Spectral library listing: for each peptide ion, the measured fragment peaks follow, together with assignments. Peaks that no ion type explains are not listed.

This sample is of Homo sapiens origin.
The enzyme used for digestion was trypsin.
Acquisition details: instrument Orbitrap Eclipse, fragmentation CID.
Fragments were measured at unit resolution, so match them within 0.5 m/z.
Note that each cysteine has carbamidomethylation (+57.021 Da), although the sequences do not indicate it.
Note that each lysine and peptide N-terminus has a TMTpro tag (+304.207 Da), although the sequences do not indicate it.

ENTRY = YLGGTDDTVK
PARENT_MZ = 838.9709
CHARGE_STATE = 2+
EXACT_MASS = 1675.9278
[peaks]
m/z:434.28 rel:173 id:y1-NH3
m/z:440.37 rel:167 id:a1
m/z:451.31 rel:697 id:y1
m/z:468.31 rel:561 id:b1
m/z:550.43 rel:113 id:y2
m/z:553.41 rel:116 id:a2
m/z:581.39 rel:617 id:b2
m/z:638.43 rel:146 id:b3
m/z:651.45 rel:913 id:y3
m/z:652.48 rel:157 id:y3 M+1
m/z:695.47 rel:110 id:b4
m/z:766.49 rel:612 id:y4
m/z:767.53 rel:108 id:y4 M+1
m/z:796.46 rel:128 id:b5
m/z:881.51 rel:137 id:y5
m/z:911.49 rel:747 id:b6
m/z:1026.54 rel:999 id:b7
m/z:1027.57 rel:158 id:b7 M+1
m/z:1039.62 rel:221 id:y7
m/z:1096.62 rel:704 id:y8
m/z:1097.62 rel:152 id:y8 M+1
m/z:1127.57 rel:219 id:b8
m/z:1208.61 rel:192 id:b9-H2O
m/z:1209.68 rel:761 id:y9
m/z:1210.73 rel:124 id:y9 M+1
m/z:1226.67 rel:501 id:b9
$$$$
Conf.: very strong, 99%

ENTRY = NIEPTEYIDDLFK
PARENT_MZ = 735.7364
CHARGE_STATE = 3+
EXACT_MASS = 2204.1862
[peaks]
m/z:451.34 rel:530 id:y1
m/z:452.30 rel:89 id:y1 M+1
m/z:485.82 rel:23 id:b6-H2O++
m/z:494.91 rel:25 id:b6++
m/z:532.38 rel:33 id:b2
m/z:576.45 rel:136 id:b7++
m/z:580.41 rel:24 id:y2-H2O
m/z:598.40 rel:705 id:y2
m/z:599.37 rel:171 id:y2 M+1
m/z:633.06 rel:302 id:b8++
m/z:661.39 rel:140 id:b3
m/z:662.39 rel:40 id:b3 M+1
m/z:690.58 rel:38 id:b9++
m/z:693.45 rel:20 id:y3-H2O
m/z:711.52 rel:31 id:y3
m/z:748.03 rel:336 id:b10++
m/z:804.58 rel:999 id:b11++
m/z:878.16 rel:725 id:b12++
m/z:941.54 rel:44 id:y5
m/z:942.53 rel:16 id:y5 M+1
m/z:988.56 rel:124 id:b6
m/z:989.57 rel:62 id:b6 M+1
m/z:1151.56 rel:53 id:b7
m/z:1152.56 rel:30 id:b7 M+1
m/z:1494.69 rel:42 id:b10
m/z:1495.67 rel:34 id:b10 M+1
$$$$
Conf.: very strong, 99%

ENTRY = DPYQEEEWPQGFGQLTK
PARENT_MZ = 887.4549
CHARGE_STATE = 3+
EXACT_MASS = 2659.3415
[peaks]
m/z:451.29 rel:264 id:y1
m/z:452.31 rel:53 id:y1 M+1
m/z:527.85 rel:70 id:y7++
m/z:552.39 rel:377 id:y2
m/z:598.34 rel:99 id:b7++
m/z:631.55 rel:163 id:y9-H2O++
m/z:640.49 rel:999 id:y9++
m/z:665.49 rel:224 id:y3
m/z:691.46 rel:145 id:b8++
m/z:733.30 rel:229 id:y10++
m/z:740.00 rel:59 id:b9++
m/z:808.46 rel:75 id:b4
m/z:832.49 rel:198 id:b11++ or y5-H2O
m/z:850.54 rel:347 id:y5
m/z:851.63 rel:151 id:y5 M+1
m/z:906.06 rel:85 id:b12++
m/z:934.42 rel:48 id:b13++
m/z:937.44 rel:68 id:b5
m/z:998.42 rel:66 id:b14++
m/z:1055.15 rel:806 id:b15++
m/z:1066.53 rel:75 id:b6
m/z:1105.72 rel:262 id:b16++
m/z:1195.55 rel:364 id:b7
m/z:1196.54 rel:119 id:b7 M+1
m/z:1279.74 rel:305 id:y9
m/z:1280.77 rel:98 id:y9 M+1
m/z:1381.63 rel:803 id:b8
m/z:1382.68 rel:306 id:b8 M+1
$$$$
Conf.: very strong, 99%

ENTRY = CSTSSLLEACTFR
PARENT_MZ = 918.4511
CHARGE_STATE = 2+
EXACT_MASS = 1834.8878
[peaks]
m/z:465.23 rel:285 id:b1
m/z:552.28 rel:160 id:b2
m/z:583.28 rel:182 id:y4
m/z:635.37 rel:89 id:b3-H2O
m/z:653.31 rel:166 id:b3
m/z:654.30 rel:999 id:y5
m/z:655.25 rel:201 id:y5 M+1
m/z:722.24 rel:97 id:b4-H2O
m/z:740.36 rel:160 id:b4
m/z:783.34 rel:329 id:y6
m/z:784.35 rel:96 id:y6 M+1
m/z:809.35 rel:168 id:b5-H2O
m/z:827.37 rel:297 id:b5
m/z:896.55 rel:846 id:y7
m/z:897.60 rel:264 id:y7 M+1
m/z:909.51 rel:266 id:p-H2O++
m/z:922.48 rel:86 id:b6-H2O
m/z:940.46 rel:350 id:b6
m/z:1009.49 rel:202 id:y8
m/z:1053.54 rel:469 id:b7
m/z:1054.53 rel:150 id:b7 M+1
m/z:1096.47 rel:266 id:y9
m/z:1097.49 rel:90 id:y9 M+1
m/z:1182.53 rel:882 id:b8
m/z:1183.54 rel:597 id:y10
m/z:1184.61 rel:155 id:y10 M+1
m/z:1253.56 rel:248 id:b9
m/z:1254.56 rel:101 id:b9 M+1
m/z:1284.60 rel:271 id:y11
m/z:1285.65 rel:124 id:y11 M+1
m/z:1371.61 rel:647 id:y12
m/z:1372.61 rel:269 id:y12 M+1
m/z:1413.70 rel:132 id:b10
m/z:1661.69 rel:96 id:b12
$$$$
Conf.: very strong, 99%

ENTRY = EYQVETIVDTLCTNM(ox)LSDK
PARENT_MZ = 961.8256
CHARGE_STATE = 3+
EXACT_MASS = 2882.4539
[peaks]
m/z:451.32 rel:266 id:y1
m/z:566.36 rel:202 id:y2
m/z:634.10 rel:349 id:b8++
m/z:644.87 rel:163 id:y8++
m/z:653.39 rel:462 id:y3
m/z:654.45 rel:124 id:y3 M+1
m/z:733.15 rel:332 id:b10-H2O++
m/z:742.00 rel:508 id:b10++
m/z:766.50 rel:254 id:y4
m/z:789.63 rel:999 id:b11-H2O++
m/z:798.55 rel:162 id:b11++
m/z:809.58 rel:156 id:y11++
m/z:824.49 rel:97 id:b4
m/z:913.54 rel:174 id:y5
m/z:1027.55 rel:298 id:y6
m/z:1028.60 rel:98 id:y6 M+1
m/z:1054.48 rel:151 id:b6
m/z:1059.69 rel:856 id:b15++
m/z:1128.60 rel:230 id:y7
m/z:1167.58 rel:299 id:b7
m/z:1168.56 rel:150 id:b7 M+1
m/z:1266.70 rel:316 id:b8
m/z:1267.69 rel:172 id:b8 M+1
m/z:1288.64 rel:328 id:y8
m/z:1289.69 rel:203 id:y8 M+1
m/z:1381.69 rel:99 id:b9
m/z:1482.75 rel:95 id:b10
m/z:1595.84 rel:134 id:b11
$$$$
Conf.: very strong, 99%